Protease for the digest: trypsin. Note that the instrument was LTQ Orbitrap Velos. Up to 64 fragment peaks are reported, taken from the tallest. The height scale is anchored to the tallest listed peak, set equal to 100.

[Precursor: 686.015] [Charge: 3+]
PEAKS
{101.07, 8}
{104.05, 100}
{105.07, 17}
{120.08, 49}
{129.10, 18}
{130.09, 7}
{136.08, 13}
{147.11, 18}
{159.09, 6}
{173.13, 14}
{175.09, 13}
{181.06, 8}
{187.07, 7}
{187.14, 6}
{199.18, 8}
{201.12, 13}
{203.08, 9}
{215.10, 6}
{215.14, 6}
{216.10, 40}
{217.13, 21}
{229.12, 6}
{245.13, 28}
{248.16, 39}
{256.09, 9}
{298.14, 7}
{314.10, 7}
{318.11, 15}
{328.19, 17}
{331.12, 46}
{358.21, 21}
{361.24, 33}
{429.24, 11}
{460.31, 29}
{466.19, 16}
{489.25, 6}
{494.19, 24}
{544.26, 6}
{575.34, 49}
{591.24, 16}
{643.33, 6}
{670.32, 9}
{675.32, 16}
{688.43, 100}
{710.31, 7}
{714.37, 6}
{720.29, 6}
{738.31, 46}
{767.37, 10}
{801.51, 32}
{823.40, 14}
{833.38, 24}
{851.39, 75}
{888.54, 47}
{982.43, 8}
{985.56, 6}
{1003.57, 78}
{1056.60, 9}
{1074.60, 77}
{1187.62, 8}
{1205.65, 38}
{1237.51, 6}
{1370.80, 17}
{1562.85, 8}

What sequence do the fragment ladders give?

Precursor m/z = 686.015, charge = 3+, neutral mass = 2055.023 Da.

y series, C-terminal residue first, counted from water plus a proton (19.018):
y1 147.11: +128.09 = K
y2 248.16: +101.05 = T
y3 361.24: +113.08 = L/I
y4 460.31: +99.07 = V
y5 575.34: +115.03 = D
y6 688.43: +113.09 = L/I
y7 801.51: +113.08 = L/I
y8 888.54: +87.03 = S
y9 1003.57: +115.03 = D
y10 1074.60: +71.03 = A
y11 1205.65: +131.05 = M
y? 1562.85: +357.20 = a gap that this step does not resolve
Last y ion to MH+: 493.18 = a gap that this step does not resolve

Stepping through the b ions from the N-terminus, beginning from a proton (1.007):
b2 216.10: +215.09 = possibly N + T, or Q + S (order not shown)
b3 331.12: +115.02 = D
b4 494.19: +163.07 = Y
b5 591.24: +97.05 = P
b6 738.31: +147.07 = F
b7 851.39: +113.08 = L/I
b8 982.43: +131.04 = M

Result: <215.09>DYPFLMADSLLDVLTK, incomplete where a mass is shown. Leu and Ile weigh the same, so both are written L.

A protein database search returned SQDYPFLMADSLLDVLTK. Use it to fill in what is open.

The gap of 215.09 is SQ, calculated 215.091.
Its calculated mass is 2055.023 Da, and the precursor gives 2055.023.

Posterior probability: 99%
Peak identities:
immonium Q 101.07
immonium M 104.05
immonium F 120.08
y1-H2O 129.10
y1-NH3 130.09
immonium Y 136.08
y1 147.11
internal SL-CO 173.13
internal MA-CO 175.09
internal AD 187.07
internal LT-CO 187.14
internal SL 201.12
internal MA 203.08
internal DV 215.10
internal LT 215.14
b2 216.10
internal PF-CO 217.13
internal LD 229.12
internal PF 245.13
y2 248.16
b3-NH3 314.10
internal MAD 318.11
internal LDV 328.19
b3 331.12
internal PFL 358.21
y3 361.24
internal DSLL 429.24
y4 460.31
a4 466.19
internal PFLM 489.25
b4 494.19
y5 575.34
b5 591.24
internal PFLMAD 675.32
y6 688.43
a6 710.31
b6-H2O 720.29
b6 738.31
y7 801.51
a7 823.40
b7-H2O 833.38
b7 851.39
y8 888.54
b8 982.43
y9-H2O 985.56
y9 1003.57
y10-H2O 1056.60
y10 1074.60
y11 1205.65
y14 1562.85